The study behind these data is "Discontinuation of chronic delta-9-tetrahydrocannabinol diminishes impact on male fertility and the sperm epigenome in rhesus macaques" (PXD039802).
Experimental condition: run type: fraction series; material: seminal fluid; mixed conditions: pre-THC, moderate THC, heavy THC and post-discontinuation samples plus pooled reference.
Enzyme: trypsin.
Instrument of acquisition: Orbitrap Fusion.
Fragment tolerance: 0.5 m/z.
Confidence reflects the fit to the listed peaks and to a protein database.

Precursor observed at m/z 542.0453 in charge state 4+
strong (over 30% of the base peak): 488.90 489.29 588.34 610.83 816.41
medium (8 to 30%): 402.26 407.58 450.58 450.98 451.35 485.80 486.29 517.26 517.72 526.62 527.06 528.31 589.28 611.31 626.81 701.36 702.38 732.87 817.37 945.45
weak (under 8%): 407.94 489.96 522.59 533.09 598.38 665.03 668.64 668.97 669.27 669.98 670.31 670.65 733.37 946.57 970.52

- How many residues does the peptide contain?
  The peptide has 14 residues.

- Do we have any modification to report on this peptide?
  Yes, the peptide bears a TMTpro tag on the N-terminus.

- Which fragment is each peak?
  - 402.26: y3 +NIR
- 588.34: y4 +W
- 701.36: y5 +I
- 816.41: y6 +D
- 945.45: y7 +E
- 598.38: y9++ +IH
- 970.52: b5
- 485.80: b5++
- 610.83: b7++ +IH
- 407.58: b7+++
- 450.58: b8+++ +E
- 732.87: b9++ +D
- 488.90: b9+++
- 526.62: b10+++ +I
- 626.81: b12+++ +WN
- 589.28: y4 M+1
- 702.38: y5 M+1
- 817.37: y6 M+1
- 946.57: y7 M+1

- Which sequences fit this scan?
  [+304.2071]-RFNTFIHEDIWNIR
Estimated confidence: 99%